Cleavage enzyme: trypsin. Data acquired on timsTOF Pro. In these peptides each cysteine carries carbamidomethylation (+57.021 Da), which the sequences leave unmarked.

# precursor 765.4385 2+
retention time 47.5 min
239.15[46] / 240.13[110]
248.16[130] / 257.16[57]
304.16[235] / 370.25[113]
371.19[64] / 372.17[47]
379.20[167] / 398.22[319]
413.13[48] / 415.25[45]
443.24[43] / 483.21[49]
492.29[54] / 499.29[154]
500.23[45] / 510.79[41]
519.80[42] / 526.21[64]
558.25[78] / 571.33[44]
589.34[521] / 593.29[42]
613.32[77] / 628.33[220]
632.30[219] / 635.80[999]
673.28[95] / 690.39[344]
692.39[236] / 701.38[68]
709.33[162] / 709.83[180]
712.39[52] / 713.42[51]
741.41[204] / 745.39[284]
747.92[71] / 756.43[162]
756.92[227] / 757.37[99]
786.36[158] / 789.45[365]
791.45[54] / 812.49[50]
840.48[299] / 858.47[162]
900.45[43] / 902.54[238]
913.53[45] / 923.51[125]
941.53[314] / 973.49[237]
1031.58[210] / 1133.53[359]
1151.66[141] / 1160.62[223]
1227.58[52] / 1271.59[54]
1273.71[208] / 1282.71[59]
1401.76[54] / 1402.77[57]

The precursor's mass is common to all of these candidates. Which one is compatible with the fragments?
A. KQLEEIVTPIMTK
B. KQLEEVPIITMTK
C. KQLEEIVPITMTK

A - KQLEEIVTPIMTK. Matched b and y ion counts: 23 for A, 15 for B and 19 for C.

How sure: 0.99
Marked peaks: 239.15 is b2-18; 240.13 is b2-17; 248.16 is y2; 257.16 is b2; 370.25 is b3; 371.19 is int(QLE); 372.17 is int(LEE); 379.20 is y3; 443.24 is int(TPIM); 492.29 is y4; 499.29 is b4; 500.23 is int(QLEE); 510.79 is b9-18^2; 519.80 is b9^2; 571.33 is y5-18; 589.34 is y5; 628.33 is b5; 690.39 is y6; 692.39 is b12^2; 701.38 is y12^2; 713.42 is a6; 741.41 is b6; 756.43 is precursor-18^2; 756.92 is precursor-17^2; 789.45 is y7; 812.49 is a7; 840.48 is b7; 902.54 is y8; 913.53 is a8; 923.51 is b8-18; 941.53 is b8; 1031.58 is y9; 1151.66 is b10; 1160.62 is y10; 1273.71 is y11; 1282.71 is b11; 1401.76 is y12; 1402.77 is y12 iso1